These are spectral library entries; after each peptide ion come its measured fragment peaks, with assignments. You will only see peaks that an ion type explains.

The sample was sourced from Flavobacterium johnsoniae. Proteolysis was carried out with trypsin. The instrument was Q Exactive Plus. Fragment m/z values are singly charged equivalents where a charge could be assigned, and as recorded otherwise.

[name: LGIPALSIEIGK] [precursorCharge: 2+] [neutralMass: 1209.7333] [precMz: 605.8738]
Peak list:
peak(86.0969, 100) [imm L/I]
peak(927.5494, 80) [y9]
peak(129.1022, 18) [y1-H2O]
peak(759.4586, 18) [y7]
peak(84.0811, 15) [imm K-NH3]
peak(169.0972, 13) [int(PA)]
peak(147.1123, 11) [y1]
peak(830.4914, 10) [y8]
peak(183.1120, 8) [int(LS-H2O)]
peak(141.1019, 8) [int(PA-CO)]
peak(646.3757, 8) [y6]
peak(84.0448, 7) [imm E-H2O]
peak(102.0552, 6) [imm E]
peak(201.1237, 6) [int(LS)]
peak(171.1129, 4) [b2]
peak(282.1809, 4) [int(IPA)]
peak(611.3361, 4) [int(PALSIE)]
peak(204.1335, 4) [y2]
peak(317.2157, 3) [y3]
peak(130.0864, 3) [y1-NH3]
peak(339.2023, 2) [int(GIPA)]
//
How sure: high, 99%

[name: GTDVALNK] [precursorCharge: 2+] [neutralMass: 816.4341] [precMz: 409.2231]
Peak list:
peak(86.0970, 100) [imm L/I]
peak(129.1023, 43) [y1-H2O]
peak(72.0815, 39) [imm V]
peak(84.0814, 24) [imm K-NH3]
peak(147.1127, 19) [y1]
peak(130.0867, 14) [y1-NH3]
peak(131.0815, 13) [a2]
peak(445.2779, 12) [y4]
peak(261.1552, 11) [y2]
peak(159.0768, 10) [b2]
peak(74.0609, 8) [imm T]
peak(659.3749, 7) [y6]
peak(256.0923, 7) [b3-H2O]
peak(141.0660, 7) [b2-H2O]
peak(544.3462, 6) [y5]
peak(374.2393, 4) [y3]
//
How sure: high, 99%

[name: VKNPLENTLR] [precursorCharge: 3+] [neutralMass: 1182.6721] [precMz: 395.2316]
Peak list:
peak(86.0969, 100) [imm L/I]
peak(632.3363, 64) [y5]
peak(503.2939, 41) [y4]
peak(84.0813, 27) [imm K-NH3]
peak(175.1185, 18) [y1]
peak(615.3110, 15) [y5-NH3]
peak(102.0553, 15) [imm E]
peak(288.2023, 13) [y2]
peak(842.4722, 13) [y7]
peak(422.2396, 13) [b4-NH3]
peak(389.2499, 13) [y3]
peak(342.2128, 13) [b3]
peak(211.6234, 12) [b4-NH3++]
peak(614.3226, 12) [y5-H2O]
peak(228.1701, 9) [b2]
peak(84.0450, 9) [imm E-H2O]
peak(87.0558, 9) [imm N]
peak(439.2671, 5) [b4]
peak(485.2857, 4) [y4-H2O]
peak(486.2704, 4) [y4-NH3]
//
How sure: high, 99%